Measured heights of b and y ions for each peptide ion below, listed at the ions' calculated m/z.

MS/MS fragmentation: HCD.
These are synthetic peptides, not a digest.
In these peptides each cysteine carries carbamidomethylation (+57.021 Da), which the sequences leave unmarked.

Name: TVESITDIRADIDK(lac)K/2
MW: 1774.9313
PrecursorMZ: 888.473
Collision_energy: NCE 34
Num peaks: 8
147.113 14 y1
201.123 18 b2
330.166 13 b3
347.229 25 y2
417.198 8 b4
917.505 99 y7
1030.589 64 y8
1246.664 100 y10

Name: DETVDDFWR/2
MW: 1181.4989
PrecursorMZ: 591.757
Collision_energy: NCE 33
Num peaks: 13
175.119 14 y1
245.077 50 b2
312.150 1 y4++
346.124 15 b3
361.198 9 y2
419.198 1 y6++
445.193 1 b4
508.267 36 y3
623.294 35 y4
738.321 100 y5
837.389 49 y6
938.437 65 y7
1067.479 1 y8

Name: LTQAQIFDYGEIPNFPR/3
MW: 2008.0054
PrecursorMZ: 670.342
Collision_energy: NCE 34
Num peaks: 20
175.119 8 y1
215.139 6 b2
272.172 8 y2
315.672 18 y5++
343.198 3 b3
414.235 4 b4
419.240 5 y3
533.283 11 y4
542.293 8 b5
630.336 100 y5
655.377 9 b6
743.420 13 y6
802.446 2 b7
872.462 4 y7
917.473 4 b8
929.484 17 y8
1092.547 5 y9
1137.557 2 b10
1207.574 4 y10
1354.643 1 y11

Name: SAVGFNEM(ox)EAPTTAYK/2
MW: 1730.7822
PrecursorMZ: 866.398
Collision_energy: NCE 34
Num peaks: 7
147.113 91 y1
159.076 45 b2
258.145 47 b3
310.176 44 y2
315.166 36 b4
680.361 100 y6
751.398 30 y7

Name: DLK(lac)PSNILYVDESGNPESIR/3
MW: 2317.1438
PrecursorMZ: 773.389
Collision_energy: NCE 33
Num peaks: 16
175.119 100 y1
229.118 18 b2
301.169 14 y5++
375.235 24 y3
429.234 34 b3
477.269 12 b8++
601.330 32 y5
727.362 22 b6
772.395 40 y7
840.446 26 b7
859.418 49 b15++
859.427 49 y8
988.469 25 y9
1103.496 69 y10
1202.565 28 y11
1365.628 20 y12

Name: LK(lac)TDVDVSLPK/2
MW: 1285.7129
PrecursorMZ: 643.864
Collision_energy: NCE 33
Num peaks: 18
147.113 19 y1
244.166 72 y2
314.207 42 b2
357.250 11 y3
415.255 10 b3
444.282 19 y4
530.282 3 b4
543.350 12 y5
587.322 6 y10++
629.350 2 b5
658.377 13 y6
744.377 2 b6
757.445 11 y7
872.472 24 y8
930.478 1 b8
973.520 100 y9
1043.562 1 b9
1173.636 8 y10

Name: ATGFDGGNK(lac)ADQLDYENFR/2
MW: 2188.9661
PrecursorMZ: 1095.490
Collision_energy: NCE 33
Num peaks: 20
173.092 9 b2
175.119 35 y1
230.114 7 b3
322.187 14 y2
436.230 39 y3
492.209 3 b5
565.273 29 y4
720.295 6 b8
728.336 100 y5
843.363 46 y6
956.447 27 y7
1084.506 48 y8
1106.475 5 b11
1199.533 64 y9
1270.570 64 y10
1470.686 21 y11
1584.729 13 y12
1641.750 8 y13
1698.772 13 y14
1813.799 8 y15

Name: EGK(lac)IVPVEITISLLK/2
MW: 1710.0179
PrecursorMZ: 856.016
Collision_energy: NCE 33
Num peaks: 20
147.113 2 y1
260.197 3 y2
373.281 1 y3
387.187 100 b3
460.313 11 y4
500.271 16 b4
556.850 3 y10++
573.397 4 y5
599.340 4 b5
606.384 1 y11++
674.445 8 y6
696.393 1 b6
787.529 5 y7
795.461 1 b7
916.571 7 y8
1015.640 3 y9
1112.693 87 y10
1138.635 1 b10
1211.761 24 y11
1324.845 9 y12

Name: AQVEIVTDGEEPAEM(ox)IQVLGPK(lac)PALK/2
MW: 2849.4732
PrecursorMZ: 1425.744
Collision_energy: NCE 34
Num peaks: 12
200.103 68 b2
260.197 13 y2
299.171 35 b3
428.214 73 b4
428.287 100 y4
541.298 31 b5
640.366 10 b6
725.456 22 y6
782.477 78 y7
895.561 40 y8
994.630 17 y9
1122.688 9 y10

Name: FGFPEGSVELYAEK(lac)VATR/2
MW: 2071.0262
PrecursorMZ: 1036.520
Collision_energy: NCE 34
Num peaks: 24
175.119 21 y1
205.097 14 b2
276.167 8 y2
347.204 22 y3
352.166 5 b3
446.272 15 y4
449.218 2 b4
578.261 2 b5
646.388 27 y5
775.431 23 y6
846.468 63 y7
860.941 18 y15++
934.475 4 y16++
950.425 2 b9
1009.531 90 y8
1063.510 2 b10
1122.615 68 y9
1226.573 2 b11
1251.658 100 y10
1350.726 44 y11
1437.758 29 y12
1494.780 59 y13
1623.822 24 y14
1720.875 31 y15